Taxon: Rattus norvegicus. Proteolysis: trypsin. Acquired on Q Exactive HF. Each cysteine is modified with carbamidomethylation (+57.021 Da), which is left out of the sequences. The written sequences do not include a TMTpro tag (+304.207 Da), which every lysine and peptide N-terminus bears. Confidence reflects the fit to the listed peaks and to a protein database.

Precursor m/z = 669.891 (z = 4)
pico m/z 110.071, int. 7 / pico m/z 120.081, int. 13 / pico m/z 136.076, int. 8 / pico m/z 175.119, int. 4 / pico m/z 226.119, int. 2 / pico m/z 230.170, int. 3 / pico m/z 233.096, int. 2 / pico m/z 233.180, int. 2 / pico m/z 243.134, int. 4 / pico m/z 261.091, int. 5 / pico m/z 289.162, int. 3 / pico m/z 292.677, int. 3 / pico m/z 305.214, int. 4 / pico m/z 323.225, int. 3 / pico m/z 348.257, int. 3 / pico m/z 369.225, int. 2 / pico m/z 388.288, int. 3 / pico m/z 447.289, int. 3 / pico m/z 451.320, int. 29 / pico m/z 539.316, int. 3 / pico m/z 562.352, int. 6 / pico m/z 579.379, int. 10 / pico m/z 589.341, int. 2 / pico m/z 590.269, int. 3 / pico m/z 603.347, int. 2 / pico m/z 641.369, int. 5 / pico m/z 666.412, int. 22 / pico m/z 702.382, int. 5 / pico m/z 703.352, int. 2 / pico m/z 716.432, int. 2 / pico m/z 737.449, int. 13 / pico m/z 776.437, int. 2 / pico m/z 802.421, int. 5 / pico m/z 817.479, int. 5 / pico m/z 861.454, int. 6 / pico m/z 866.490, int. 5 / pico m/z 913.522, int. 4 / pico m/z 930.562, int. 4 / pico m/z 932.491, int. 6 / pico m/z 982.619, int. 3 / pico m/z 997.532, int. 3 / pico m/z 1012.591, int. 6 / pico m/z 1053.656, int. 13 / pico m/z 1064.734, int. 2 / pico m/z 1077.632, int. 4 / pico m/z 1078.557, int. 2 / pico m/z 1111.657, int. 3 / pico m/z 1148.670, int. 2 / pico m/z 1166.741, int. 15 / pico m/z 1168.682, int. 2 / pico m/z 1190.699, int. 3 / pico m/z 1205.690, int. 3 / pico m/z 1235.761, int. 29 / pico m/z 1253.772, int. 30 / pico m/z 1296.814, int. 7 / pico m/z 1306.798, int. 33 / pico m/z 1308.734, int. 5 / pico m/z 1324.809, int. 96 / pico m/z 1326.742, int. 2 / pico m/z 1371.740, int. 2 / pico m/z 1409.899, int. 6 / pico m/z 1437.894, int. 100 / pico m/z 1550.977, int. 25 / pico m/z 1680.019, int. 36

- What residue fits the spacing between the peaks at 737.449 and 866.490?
  gap=129.041; residue=glutamate (E); residue mass=129.043

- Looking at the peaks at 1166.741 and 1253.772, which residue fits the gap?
  The gap amounts to 87.031; the matching residue is serine (S) at residue mass 87.032.

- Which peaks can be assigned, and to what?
  451.320,y1 +K
579.379,y2 +Q
666.412,y3 +S
737.449,y4 +A
369.225,y4(2+)
866.490,y5 +E
997.532,y6 +M
982.619,b4
1053.656,b5 +A
1166.741,b6 +L
1253.772,b7 +S
1324.809,b8 +A
1437.894,b9 +L
1550.977,b10 +L
1680.019,b11 +E
562.352,y2-NH3
1235.761,b7-H2O
1306.798,b8-H2O
1296.814,a8
1409.899,a9
233.096,int EM-CO
243.134,int LE
261.091,int EM
305.214,tag ion

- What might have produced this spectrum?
  - KGTSALSALLEMEASQK (confidence 99%)

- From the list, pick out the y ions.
  y1, y2, y3, y4, y5 and y6.

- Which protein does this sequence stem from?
  GATOR1 complex protein DEPDC5 (Depdc5, A0A8I5YBC5), residues 1035 to 1051.

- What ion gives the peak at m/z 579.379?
  The ion y2 accounts for m/z 579.379: the last 2 residues (QK), charge 1+.